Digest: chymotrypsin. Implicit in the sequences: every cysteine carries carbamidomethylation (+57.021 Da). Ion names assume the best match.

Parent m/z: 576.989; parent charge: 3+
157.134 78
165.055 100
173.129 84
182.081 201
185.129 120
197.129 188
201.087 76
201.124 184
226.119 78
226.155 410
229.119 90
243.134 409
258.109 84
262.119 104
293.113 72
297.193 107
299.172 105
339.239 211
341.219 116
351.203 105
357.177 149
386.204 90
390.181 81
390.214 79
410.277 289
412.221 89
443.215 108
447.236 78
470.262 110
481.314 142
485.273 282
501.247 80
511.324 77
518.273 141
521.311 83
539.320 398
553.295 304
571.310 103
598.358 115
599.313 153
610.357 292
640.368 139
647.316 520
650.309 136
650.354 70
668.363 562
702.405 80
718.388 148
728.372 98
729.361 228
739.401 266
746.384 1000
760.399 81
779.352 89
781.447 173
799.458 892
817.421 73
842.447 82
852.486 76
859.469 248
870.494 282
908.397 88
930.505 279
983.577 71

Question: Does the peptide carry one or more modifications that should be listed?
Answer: No, nothing to report.

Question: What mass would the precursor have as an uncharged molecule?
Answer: The expression (m/z − 1.00728) × 3 evaluates to 1727.945 Da.

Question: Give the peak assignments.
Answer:
internal-IA-CO	157.134
internal-IA	185.129
internal-AE	201.087
internal-EV-CO	201.124
internal-PK	226.155
internal-EV	229.119
y2-H2O	243.134
internal-GAE	258.109
b2	262.119
internal-APK	297.193
internal-PKL	339.239
internal-GAEV	357.177
internal-KGAE	386.204
b3	390.214
internal-IAPK	410.277
y4-H2O	443.215
b4	447.236
b5-NH3	501.247
b5	518.273
internal-PKLAE	539.320
precursor-NH3+++	571.310
b6	647.316
internal-PKLAEE	668.363
y6	702.405
a7	718.388
b7-H2O	728.372
b7-NH3	729.361
b7	746.384
y7-H2O	781.447
y7	799.458
b8-NH3	842.447
y8-H2O	852.486
b8	859.469
y8	870.494
b9	930.505
y9	983.577

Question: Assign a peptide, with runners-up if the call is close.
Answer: FNKGAEVIAPKLAEEL, 99%

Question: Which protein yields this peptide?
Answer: Glutamate dehydrogenase (gdh-1, Q23621), residues 51 to 66.

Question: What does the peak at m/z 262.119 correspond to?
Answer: The peak at m/z 262.119 is b2: the first 2 residues (FN), charge 1+.